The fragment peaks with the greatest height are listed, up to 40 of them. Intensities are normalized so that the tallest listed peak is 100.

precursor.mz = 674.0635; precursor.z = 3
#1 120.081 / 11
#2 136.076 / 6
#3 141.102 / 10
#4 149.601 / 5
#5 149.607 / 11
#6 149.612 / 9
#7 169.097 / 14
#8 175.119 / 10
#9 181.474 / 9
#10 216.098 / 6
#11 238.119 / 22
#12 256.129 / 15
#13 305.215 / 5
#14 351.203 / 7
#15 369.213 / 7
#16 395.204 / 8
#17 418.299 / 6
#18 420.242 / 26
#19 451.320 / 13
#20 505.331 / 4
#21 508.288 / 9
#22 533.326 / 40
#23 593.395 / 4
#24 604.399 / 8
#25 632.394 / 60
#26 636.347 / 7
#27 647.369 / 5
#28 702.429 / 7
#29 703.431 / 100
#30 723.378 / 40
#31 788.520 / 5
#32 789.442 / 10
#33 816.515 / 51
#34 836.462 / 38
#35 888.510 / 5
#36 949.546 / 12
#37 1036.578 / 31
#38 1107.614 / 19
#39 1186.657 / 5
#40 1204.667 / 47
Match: [TMTpro]-DLVALPASLISQIGYR
Confidence in the match: 99%
PTMs: a TMTpro tag on the N-terminus; Precursor mass error: -0.1 ppm; Intensity explained: 86%; Bond coverage: 14 of 15; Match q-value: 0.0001
Ion assignments:
imm(Y)	136.076
PA-28 internal	141.102
PA internal	169.097
y1	175.119
SQ internal	216.098
PAS-18 internal	238.119
PAS internal	256.129
whole tag	305.215
LPAS internal	369.213
y3	395.204
b1	420.242
a2	505.331
y4	508.288
b2	533.326
a3	604.399
b3	632.394
y5	636.347
b4	703.431
y6	723.378
a5	788.520
b5	816.515
y7	836.462
y8	949.546
y9	1036.578
y10	1107.614
y11-18	1186.657
y11	1204.667

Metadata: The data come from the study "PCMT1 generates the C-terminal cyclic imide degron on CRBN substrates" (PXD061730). Species listed for the study: Homo sapiens and Mus musculus. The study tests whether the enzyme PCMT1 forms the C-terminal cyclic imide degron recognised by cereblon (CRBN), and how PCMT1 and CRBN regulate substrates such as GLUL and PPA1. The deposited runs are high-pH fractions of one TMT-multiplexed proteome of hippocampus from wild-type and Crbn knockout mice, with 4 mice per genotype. Sample conditions: run type: fraction series; material: hippocampus; tmt channels: wild type and Crbn knockout mice (4 each); fraction: 14. Enzyme: trypsin. Instrument: Orbitrap Eclipse (fragmentation by HCD).